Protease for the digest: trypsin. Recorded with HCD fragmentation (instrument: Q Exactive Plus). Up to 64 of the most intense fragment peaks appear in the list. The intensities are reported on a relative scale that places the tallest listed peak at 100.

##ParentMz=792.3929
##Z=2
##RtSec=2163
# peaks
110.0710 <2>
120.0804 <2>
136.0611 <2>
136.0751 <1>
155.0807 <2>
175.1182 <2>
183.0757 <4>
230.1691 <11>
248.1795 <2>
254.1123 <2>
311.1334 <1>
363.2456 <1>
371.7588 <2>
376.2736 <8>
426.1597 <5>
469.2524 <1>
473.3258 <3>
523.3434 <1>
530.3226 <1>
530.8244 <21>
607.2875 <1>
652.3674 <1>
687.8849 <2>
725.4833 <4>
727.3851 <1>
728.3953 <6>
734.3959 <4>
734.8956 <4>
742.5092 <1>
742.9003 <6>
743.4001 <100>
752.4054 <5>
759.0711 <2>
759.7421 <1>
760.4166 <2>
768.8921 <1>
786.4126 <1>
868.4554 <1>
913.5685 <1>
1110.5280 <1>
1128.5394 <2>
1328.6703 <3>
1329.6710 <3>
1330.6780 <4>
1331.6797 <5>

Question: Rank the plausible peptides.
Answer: [+42.0106]-S[+79.9663]AAGDFGNPLRK[+229.1629] (99%)

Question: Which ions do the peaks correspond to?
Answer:
precursor-H3PO4 2+	743.4001
y7 2+	530.8244
whole tag	230.1691
y1	376.2736
b5-H3PO4	426.1597
b2-H3PO4	183.0757
y4-NH3	725.4833
y11 2+	687.8849
b3-H3PO4	254.1123
imm F	120.0804
y4	742.5092
y10 2+	652.3674
b11-H3PO4	1110.5280
y6	913.5685
b4-H3PO4	311.1334

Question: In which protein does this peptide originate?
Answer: RAB6A, member RAS oncogene family (rab6a, A9ULS4), residues 2 to 13.

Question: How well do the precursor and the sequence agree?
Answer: The theoretical m/z is 792.3927, which gives an error of +0.3 ppm.